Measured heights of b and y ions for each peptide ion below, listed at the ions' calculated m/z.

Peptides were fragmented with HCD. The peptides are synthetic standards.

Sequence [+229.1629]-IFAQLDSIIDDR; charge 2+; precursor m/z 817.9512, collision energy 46
175.119 100 y1
290.146 86 y2
343.254 56 b1
405.173 8 y3
490.323 45 b2
518.257 6 y4
561.360 31 b3
631.341 3 y5
689.418 31 b4
718.373 32 y6
802.502 6 b5
833.400 3 y7
917.529 17 b6
946.484 2 y8
1004.561 5 b7
1145.580 2 y10
1292.648 2 y11

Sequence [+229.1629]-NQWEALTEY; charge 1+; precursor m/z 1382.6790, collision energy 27
344.213 7 b1
472.272 20 b2
658.351 23 b3
787.394 61 b4
858.431 72 b5
911.415 1 y7
971.515 100 b6
1072.562 55 b7
1201.605 61 b8

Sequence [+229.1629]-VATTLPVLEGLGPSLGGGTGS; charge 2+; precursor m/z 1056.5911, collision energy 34
264.119 2 y3
321.140 2 y4
329.239 7 b1
378.162 1 y5
400.276 9 b2
435.183 10 y6
501.323 10 b3
548.267 8 y7
602.371 34 b4
715.455 100 b5
732.352 23 y9
789.374 27 y10
812.508 5 b6
902.458 2 y11
911.576 42 b7
959.479 6 y12
1024.660 21 b8
1153.703 23 b9
1201.606 1 y14
1210.724 21 b10
1323.808 26 b11
1380.830 21 b12
1397.727 2 y16
1564.915 2 b14
1677.999 1 b15

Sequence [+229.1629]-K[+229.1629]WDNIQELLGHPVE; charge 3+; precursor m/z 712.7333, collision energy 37
148.060 3 y1
247.129 14 y2
294.218 3 b1(2+)
326.177 2 y6(2+)
344.182 36 y3
387.257 1 b2(2+)
444.771 30 b3(2+)
481.241 2 y4
501.792 15 b4(2+)
538.262 2 y5
558.334 13 b5(2+)
587.428 4 b1
622.364 27 b6(2+)
651.346 1 y6
686.885 100 b7(2+)
743.427 52 b8(2+)
773.507 1 b2
799.969 14 b9(2+)
828.480 22 b10(2+)
888.534 4 b3
897.009 1 b11(2+)
1002.577 4 b4
1115.661 3 b5
1243.720 2 b6
1372.763 3 b7
1485.847 1 b8
1655.952 2 b10

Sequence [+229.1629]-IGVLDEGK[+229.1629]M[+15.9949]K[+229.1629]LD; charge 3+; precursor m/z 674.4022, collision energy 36
343.254 67 b1
400.276 24 b2
499.344 36 b3
554.844 3 y5(2+)
583.354 28 y6(2+)
604.387 15 y3
612.428 19 b4
635.892 24 b8(2+)
647.876 63 y7(2+)
705.389 6 y8(2+)
709.410 3 b9(2+)
727.455 100 b5
751.422 4 y4
761.931 9 y9(2+)
811.465 3 y10(2+)
839.976 21 y11(2+)
856.498 19 b6
913.519 4 b7
944.581 3 b11(2+)

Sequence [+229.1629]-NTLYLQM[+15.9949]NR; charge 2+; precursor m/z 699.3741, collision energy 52
175.119 56 y1
289.162 21 y2
344.213 64 b1
445.261 100 b2
558.345 71 b3
721.408 34 b4
834.492 5 b5

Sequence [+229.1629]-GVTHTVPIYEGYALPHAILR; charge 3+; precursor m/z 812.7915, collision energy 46
175.119 26 y1
287.192 17 b1
288.203 7 y2
305.195 4 y5(2+)
312.687 35 b4(2+)
363.211 34 b5(2+)
386.260 45 b2
401.287 4 y3
412.745 4 b6(2+)
461.271 3 b7(2+)
472.324 10 y4
487.308 100 b3
517.813 1 b8(2+)
609.383 5 y5
624.367 27 b4
706.436 26 y6
725.414 15 b5
819.520 5 y7
824.483 6 b6
890.557 7 y8
1053.620 3 y9
1110.642 7 y10
1239.684 3 y11
1402.748 3 y12

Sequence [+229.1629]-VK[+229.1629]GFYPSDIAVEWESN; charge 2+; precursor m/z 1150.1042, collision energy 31
133.061 5 y1
220.093 11 y2
329.239 4 b1
349.135 5 y3
535.215 10 y4
664.257 3 y5
676.884 77 b8(2+)
686.497 7 b2
733.426 46 b9(2+)
743.518 3 b3
763.326 3 y6
768.945 100 b10(2+)
818.479 58 b11(2+)
883.000 89 b12(2+)
890.586 11 b4
976.040 11 b13(2+)
1040.561 16 b14(2+)
1053.650 23 b5
1084.077 4 b15(2+)
1237.734 2 b7
1246.559 1 y11
1352.761 10 b8
1465.846 4 b9
1536.883 5 b10
1635.951 4 b11